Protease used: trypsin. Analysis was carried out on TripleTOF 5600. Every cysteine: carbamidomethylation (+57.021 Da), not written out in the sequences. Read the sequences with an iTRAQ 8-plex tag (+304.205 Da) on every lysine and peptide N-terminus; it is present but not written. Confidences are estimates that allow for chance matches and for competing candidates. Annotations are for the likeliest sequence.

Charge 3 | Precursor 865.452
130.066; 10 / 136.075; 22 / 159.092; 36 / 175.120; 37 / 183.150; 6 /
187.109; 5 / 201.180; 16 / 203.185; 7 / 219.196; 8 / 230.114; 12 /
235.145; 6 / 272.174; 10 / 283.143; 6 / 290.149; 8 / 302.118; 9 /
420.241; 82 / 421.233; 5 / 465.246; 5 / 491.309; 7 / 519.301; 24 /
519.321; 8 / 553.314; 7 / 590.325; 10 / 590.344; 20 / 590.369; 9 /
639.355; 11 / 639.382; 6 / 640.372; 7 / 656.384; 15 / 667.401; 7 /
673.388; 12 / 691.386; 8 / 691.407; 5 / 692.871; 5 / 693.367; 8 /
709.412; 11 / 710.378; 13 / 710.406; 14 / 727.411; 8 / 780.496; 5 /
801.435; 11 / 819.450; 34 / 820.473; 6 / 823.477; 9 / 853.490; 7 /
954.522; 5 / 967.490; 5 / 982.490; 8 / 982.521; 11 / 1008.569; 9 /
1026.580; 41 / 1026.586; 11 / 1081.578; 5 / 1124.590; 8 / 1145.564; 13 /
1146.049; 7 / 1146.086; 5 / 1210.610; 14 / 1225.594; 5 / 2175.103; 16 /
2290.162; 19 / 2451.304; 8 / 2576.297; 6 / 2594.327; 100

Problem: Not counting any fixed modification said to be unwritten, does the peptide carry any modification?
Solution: Nope.

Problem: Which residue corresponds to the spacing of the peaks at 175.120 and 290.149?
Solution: Gap of 115.029 observed, consistent with residue mass 115.027 for aspartate (D).

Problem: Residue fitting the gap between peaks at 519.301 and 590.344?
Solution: Gap of 71.043 observed, consistent with residue mass 71.037 for alanine (A).

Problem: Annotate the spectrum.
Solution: [(175.120, "y1 +R"), (290.149, "y2 +D"), (656.384, "y5 +PIR"), (727.411, "y6 +A"), (1026.586, "y8 +WI"), (692.871, "y11(2+) +GWD"), (2175.103, "y18"), (420.241, "b1 +D"), (519.301, "b2 +V"), (590.344, "b3 +A"), (691.386, "b4 +T"), (819.450, "b5 +Q"), (982.521, "b6 +Y"), (1081.578, "b7 +V"), (1210.610, "b8 +E"), (639.355, "y5-NH3"), (709.412, "y6-H2O"), (710.406, "y6-NH3"), (823.477, "y7-NH3"), (1008.569, "y8-H2O"), (1124.590, "y9-NH3"), (673.388, "b4-H2O"), (801.435, "b5-H2O"), (491.309, "a2"), (954.522, "a6"), (2594.327, "prec"), (230.114, "int TQ"), (136.075, "imm. Y"), (159.092, "imm. W"), (693.367, "y11(2+) isotope")]

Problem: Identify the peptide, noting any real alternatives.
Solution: DVATQYVEGWDWIAPIRDR
Confidence: 99%

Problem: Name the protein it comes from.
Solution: Mannosylglycoprotein endo-beta-mannosidase (Ahy_A09g044638, A0A445BKP9), residues 194 to 212; number of other genes with the same peptide: 5.